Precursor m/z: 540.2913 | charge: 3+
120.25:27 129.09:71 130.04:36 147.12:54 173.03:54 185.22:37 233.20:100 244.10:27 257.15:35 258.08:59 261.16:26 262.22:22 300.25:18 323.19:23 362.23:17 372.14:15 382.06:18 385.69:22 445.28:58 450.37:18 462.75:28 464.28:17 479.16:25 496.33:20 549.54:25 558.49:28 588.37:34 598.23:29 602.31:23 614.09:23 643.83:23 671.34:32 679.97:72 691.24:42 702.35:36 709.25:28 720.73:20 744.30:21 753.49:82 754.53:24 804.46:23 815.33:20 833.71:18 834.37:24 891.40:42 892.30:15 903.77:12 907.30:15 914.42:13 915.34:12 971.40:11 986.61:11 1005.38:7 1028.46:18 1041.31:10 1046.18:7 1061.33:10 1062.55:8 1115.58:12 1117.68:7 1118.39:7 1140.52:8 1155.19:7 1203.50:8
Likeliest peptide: LFNESHSIFVGLQK (confidence 99%)
Molecular formula: C75H115N19O21 | Share of listed intensity explained: 41% | Backbone bonds with an ion: 9 of 13 | Observed mass: 1617.852 Da | Order taken from the database: N3-E4, F9-V10, G11-Q13
Explained peaks:
129.09 y1-H2O
147.12 y1
233.20 a2
257.15 y2-H2O
261.16 b2
445.28 y4
558.49 y10²⁺
679.97 y12²⁺
691.24 y6
753.49 y13²⁺
804.46 y7
815.33 b7
891.40 y8
892.30 y8+i
1028.46 y9
1115.58 y10

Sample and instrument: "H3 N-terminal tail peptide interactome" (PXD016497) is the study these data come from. Sample: Xenopus laevis. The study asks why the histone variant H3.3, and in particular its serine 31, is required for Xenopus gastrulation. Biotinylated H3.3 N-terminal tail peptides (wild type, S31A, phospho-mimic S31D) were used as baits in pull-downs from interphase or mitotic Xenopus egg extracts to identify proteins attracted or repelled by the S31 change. Experimental condition: material: egg extract; extract: biotinylated H3.3 N-terminal tail peptide pull-down, streptavidin beads. Protease: trypsin. Fragmentation was carried out by HCD, with Orbitrap Fusion as the instrument. Fragment tolerance: 0.5 m/z.